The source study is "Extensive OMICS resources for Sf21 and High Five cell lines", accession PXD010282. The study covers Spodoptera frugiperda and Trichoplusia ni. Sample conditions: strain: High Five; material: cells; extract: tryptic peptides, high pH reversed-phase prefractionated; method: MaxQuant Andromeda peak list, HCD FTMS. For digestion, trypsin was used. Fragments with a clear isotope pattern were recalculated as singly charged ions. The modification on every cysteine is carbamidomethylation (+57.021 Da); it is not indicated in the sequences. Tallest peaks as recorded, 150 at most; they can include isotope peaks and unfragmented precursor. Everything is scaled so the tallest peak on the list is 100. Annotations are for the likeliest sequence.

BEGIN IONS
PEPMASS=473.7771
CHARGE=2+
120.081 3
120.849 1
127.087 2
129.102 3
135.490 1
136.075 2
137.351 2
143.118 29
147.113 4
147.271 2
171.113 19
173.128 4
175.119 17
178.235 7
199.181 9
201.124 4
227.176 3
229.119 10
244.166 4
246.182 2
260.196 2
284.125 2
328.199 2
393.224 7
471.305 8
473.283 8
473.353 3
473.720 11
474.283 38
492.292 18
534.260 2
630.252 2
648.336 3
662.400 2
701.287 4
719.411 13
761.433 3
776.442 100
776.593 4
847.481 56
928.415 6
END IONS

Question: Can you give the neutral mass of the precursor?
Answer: In daltons, 945.540, from (m/z − 1.00728) × 2.

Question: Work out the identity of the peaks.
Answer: y8 (776.44), y9 (847.48), y4-H2O (474.28), a2 (143.12), b2 (171.11), y4 (492.29), y1 (175.12), y7 (719.41), y3 (393.22), immonium F (120.08), y6 (662.40)

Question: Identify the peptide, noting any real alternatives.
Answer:
#1 VAGGGIVFAR (confidence 0.99)

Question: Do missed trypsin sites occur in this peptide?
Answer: Zero missed sites.

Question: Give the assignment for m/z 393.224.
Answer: mz=393.224; ion=y3; description=the last 3 residues (FAR), charge 1+

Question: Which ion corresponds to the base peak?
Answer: The identity of the m/z 776.442 peak is y8: the last 8 residues (GGGIVFAR), charge 1+.